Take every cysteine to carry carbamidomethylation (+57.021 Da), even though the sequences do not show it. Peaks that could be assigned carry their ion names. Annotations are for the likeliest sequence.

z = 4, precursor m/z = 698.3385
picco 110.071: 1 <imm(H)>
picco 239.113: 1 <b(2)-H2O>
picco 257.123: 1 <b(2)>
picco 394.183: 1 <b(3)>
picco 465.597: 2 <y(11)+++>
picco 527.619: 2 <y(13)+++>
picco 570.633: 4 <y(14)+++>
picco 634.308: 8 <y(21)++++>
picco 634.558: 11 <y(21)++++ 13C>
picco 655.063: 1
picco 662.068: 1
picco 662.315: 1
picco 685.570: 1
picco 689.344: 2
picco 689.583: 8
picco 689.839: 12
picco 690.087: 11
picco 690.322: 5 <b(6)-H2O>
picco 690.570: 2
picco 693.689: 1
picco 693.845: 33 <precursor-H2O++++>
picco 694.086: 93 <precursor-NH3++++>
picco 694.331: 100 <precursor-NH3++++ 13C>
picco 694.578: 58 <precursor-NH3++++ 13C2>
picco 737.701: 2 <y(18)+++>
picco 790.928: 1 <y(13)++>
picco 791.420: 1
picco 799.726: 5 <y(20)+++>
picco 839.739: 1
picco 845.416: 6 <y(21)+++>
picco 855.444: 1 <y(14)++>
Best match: QQHGEKEEDEGEQPRPFPFPRPR
Est. probability: 90%
Modified residues: none
Calculated monoisotopic mass: 2789.3270 Da
Share of listed intensity explained: 88%
Cleavages seen: 6 of 22
Measured neutral mass: 2789.325 Da
Order not fixed by the main ion series: G4-E5, K6-D9, G11-E12, Q13-R23

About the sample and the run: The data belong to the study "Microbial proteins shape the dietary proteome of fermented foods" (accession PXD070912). The sample: material: tempeh; extract: SDS lysate, S-Trap tryptic peptides. The proteins underwent trypsin digestion. Instrument and fragmentation method: Orbitrap Exploris 480, HCD.